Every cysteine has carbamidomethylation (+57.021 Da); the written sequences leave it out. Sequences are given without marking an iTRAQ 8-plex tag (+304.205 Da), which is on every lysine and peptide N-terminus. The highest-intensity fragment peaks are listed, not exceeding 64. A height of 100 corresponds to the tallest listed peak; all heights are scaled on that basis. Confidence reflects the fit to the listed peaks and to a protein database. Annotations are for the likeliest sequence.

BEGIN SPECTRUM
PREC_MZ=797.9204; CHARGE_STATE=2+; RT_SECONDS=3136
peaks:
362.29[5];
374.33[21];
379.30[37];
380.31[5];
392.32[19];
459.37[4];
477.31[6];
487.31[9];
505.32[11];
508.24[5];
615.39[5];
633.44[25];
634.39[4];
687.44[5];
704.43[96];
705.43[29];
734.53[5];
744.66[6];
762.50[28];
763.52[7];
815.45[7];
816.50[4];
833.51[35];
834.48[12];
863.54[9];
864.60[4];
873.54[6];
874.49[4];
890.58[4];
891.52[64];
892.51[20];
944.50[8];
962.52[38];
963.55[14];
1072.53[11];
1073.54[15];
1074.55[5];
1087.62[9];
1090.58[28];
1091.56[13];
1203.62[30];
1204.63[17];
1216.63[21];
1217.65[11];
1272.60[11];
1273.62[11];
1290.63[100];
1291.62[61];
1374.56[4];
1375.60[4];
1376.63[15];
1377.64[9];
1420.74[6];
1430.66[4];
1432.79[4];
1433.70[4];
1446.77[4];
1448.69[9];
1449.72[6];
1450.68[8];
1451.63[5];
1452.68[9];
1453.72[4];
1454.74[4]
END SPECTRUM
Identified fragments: 379.30 y3; 508.24 y4; 704.43 y6; 833.51 y7; 962.52 y8; 1090.58 y9; 1203.62 y10; 392.32 b1; 505.32 b2; 633.44 b3; 762.50 b4; 891.52 b5; 1087.62 b7; 1216.63 b8; 1273.62 b9; 1420.74 b10; 362.29 y3-NH3; 687.44 y6-NH3; 815.45 y7-H2O; 944.50 y8-H2O; 1072.53 y9-H2O; 1073.54 y9-NH3; 487.31 b2-H2O; 615.39 b3-H2O; 873.54 b5-H2O; 477.31 a2; 734.53 a4; 863.54 a5; 380.31 y3 isotope; 634.39 b3 isotope; 705.43 y6 isotope; 763.52 b4 isotope; 834.48 y7 isotope; 892.51 b5 isotope; 963.55 y8 isotope; 1074.55 y9-NH3 isotope; 1091.56 y9 isotope; 1204.63 y10 isotope; 1217.65 b8 isotope
Leading candidate: SLQEEPVEGFR - 0.99
Modified residues: only the fixed ones
Calculated mass: 1593.8305 Da
Precursor mass error: -2.7 ppm
Bond coverage: 9 of 10
Protein: E2 ubiquitin-conjugating enzyme (Ube2r2, B2RZ96)

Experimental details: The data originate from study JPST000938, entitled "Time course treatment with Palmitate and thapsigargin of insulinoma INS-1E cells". The sample originates from Rattus rattus. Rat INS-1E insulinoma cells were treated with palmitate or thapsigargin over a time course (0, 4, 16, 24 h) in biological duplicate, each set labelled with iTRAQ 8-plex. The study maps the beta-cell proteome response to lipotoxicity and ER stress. Experimental condition: material: INS-1E insulinoma cells; strain: INS-1E. Cleavage enzyme: trypsin. The peptide ions were fragmented by CID; the mass spectrometer was LTQ Orbitrap Velos. Fragment m/z values are accurate only to about 0.5.